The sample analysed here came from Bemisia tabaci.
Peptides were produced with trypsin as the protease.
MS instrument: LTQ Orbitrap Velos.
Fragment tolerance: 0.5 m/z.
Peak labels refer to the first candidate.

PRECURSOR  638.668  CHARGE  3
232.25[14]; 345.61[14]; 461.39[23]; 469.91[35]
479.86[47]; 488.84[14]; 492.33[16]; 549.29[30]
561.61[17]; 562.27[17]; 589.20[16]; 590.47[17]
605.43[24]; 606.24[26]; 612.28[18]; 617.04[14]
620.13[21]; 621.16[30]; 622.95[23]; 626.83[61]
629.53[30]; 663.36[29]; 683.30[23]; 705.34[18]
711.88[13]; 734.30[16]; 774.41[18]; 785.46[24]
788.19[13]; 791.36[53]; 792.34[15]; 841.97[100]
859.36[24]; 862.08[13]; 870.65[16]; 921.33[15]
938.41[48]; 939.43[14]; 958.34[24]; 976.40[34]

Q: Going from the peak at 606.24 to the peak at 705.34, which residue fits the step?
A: The spacing of 99.10 matches valine (V), whose residue mass is 99.07.

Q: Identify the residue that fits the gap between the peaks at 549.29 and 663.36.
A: Observed 114.07, residue mass 114.04, matched to asparagine (N).

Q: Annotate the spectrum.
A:
232.25	y2 +GR
492.33	y4 +FL
549.29	y5 +G
663.36	y6 +N
734.30	y7 +A
791.36	y8 +G
938.41	y9 +F
469.91	y9(2+)
605.43	y12(2+) +ATV
606.24	b6
705.34	b7 +V
976.40	b10 +ATV
488.84	b10(2+)
562.27	b11(2+) +F
683.30	b14(2+) +GAN
785.46	b16(2+) +GF
841.97	b17(2+) +L
589.20	b6-NH3
859.36	b9-H2O
479.86	b10-H2O(2+)
711.88	b15(2+) or y14(2+)
870.65	y17(2+) or b18(2+)
792.34	y8 isotope
939.43	y9 isotope

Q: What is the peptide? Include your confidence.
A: SSFNGIVATVFGANGFLGR
Probability: 99%

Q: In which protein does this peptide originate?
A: NADH dehydrogenase [ubiquinone] 1 alpha subcomplex subunit 9, mitochondrial (BEMITA_LOCUS13826, A0A9P0AJ06), residues 46 to 64.

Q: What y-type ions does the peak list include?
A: y2, y4, y5, y6, y7, y8, y9 and y12.

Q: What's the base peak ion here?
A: The identity of the m/z 841.97 peak is b17(2+): the first 17 residues (SSFNGIVATVFGANGFL), charge 2+.